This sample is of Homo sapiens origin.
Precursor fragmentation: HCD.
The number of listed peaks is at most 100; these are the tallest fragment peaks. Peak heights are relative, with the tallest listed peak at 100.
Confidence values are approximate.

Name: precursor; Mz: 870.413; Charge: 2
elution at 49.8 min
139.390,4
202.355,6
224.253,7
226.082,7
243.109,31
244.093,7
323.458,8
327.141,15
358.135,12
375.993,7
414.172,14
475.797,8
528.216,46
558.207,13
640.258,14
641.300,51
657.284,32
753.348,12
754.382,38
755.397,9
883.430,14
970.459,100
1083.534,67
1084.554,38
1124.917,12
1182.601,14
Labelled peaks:
226.082,int EN-H2O
243.109,int NQ
244.093,int EN
327.141,y3
358.135,int NQD
414.172,y4
528.216,y5
640.258,b6-NH3
641.300,y6
657.284,b6
753.348,b7-NH3
754.382,y7
883.430,y8
970.459,y9
1083.534,y10
1182.601,y11
Shortlist:
1) AENQDVISEILNSHGN (99%)
Theoretical neutral mass: 1738.8122 Da | Intensity explained: 81% | Cleavages seen: 9 of 15 | Protein: tRNA (cytosine(34)-C(5))-methyltransferase, mitochondrial (NSUN3, Q9H649) | Location: 270-285 | Organism: Homo sapiens | Order not shown by the fragments: A1-D5, H14-N16